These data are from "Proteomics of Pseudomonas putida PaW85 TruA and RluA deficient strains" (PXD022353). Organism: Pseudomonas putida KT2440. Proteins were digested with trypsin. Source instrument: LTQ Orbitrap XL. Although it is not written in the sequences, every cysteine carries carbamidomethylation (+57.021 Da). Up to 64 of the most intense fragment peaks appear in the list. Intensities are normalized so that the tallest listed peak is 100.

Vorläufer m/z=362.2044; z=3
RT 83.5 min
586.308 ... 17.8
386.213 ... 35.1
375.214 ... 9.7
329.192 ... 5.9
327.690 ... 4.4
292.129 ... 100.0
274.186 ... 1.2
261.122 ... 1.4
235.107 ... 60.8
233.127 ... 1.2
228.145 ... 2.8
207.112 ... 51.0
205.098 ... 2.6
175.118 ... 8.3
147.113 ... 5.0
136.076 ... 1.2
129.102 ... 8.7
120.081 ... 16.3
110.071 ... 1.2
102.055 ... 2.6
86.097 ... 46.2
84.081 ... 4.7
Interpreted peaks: immonium L/I = 86.097, immonium F = 120.081, y1 = 175.118, b2 = 228.145, y3 = 329.192, b3 = 375.214, y4 = 386.213, b5 = 586.308
Peptide: ARFPNIGGPR
Confidence in the match: confident, 99%
Elemental formula: C48H77N17O12
Mass error: -2.2 ppm
Bond coverage: 6 of 9
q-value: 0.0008
Taxon: Pseudomonas putida
Measured neutral mass: 1083.591 Da
Residues the ladder does not order: A1-R2, P4-N5, G8-P9